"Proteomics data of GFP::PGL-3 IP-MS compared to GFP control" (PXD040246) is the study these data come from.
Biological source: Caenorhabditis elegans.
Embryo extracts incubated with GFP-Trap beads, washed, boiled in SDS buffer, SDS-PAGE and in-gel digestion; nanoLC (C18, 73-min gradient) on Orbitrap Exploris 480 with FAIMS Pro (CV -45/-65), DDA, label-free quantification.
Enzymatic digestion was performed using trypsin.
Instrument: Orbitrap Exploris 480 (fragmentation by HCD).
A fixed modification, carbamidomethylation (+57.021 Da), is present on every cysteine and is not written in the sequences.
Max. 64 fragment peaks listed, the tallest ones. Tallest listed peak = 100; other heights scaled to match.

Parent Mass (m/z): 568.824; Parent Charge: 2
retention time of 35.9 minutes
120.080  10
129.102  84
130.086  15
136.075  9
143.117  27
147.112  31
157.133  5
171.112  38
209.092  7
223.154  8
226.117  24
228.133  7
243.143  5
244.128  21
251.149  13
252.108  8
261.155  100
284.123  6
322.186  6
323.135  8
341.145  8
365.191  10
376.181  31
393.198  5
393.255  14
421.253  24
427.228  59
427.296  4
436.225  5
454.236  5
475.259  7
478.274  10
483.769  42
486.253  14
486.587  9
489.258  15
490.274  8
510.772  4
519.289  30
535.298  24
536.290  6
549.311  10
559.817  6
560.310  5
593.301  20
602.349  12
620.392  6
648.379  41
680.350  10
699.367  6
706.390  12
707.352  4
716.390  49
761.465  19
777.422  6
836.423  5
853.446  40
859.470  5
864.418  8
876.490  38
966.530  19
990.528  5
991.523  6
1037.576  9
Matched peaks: 129.102: y1-H2O, 130.086: y1-NH3, 143.117: a2, 147.112: y1, 171.112: b2, 223.154: internal-LH-CO, 228.133: internal-NL, 243.143: y2-H2O, 244.128: y2-NH3, 251.149: internal-LH, 252.108: internal-HN, 261.155: y2, 322.186: internal-ALH, 365.191: internal-LHN, 376.181: y3, 421.253: b4, 427.228: y7^2+, 436.225: internal-ALHN, 475.259: y8-NH3^2+, 478.274: internal-LHNL, 483.769: y8^2+, 510.772: y9-NH3^2+, 519.289: y9^2+, 535.298: b5, 559.817: parent-H2O^2+, 560.310: parent-NH3^2+, 602.349: y5, 648.379: b6, 699.367: y6-NH3, 716.390: y6, 761.465: b7, 836.423: y7-NH3, 853.446: y7, 859.470: b8-NH3, 876.490: b8, 966.530: y8, 990.528: b9, 1037.576: y9
Candidate: VALHNLIDNK (confidence 99%)
Bonds covered: 9 of 9
Source protein: 26S proteasome non-ATPase regulatory subunit 7 (rpn-8, O61792)
Specificity: one end was not made by the enzyme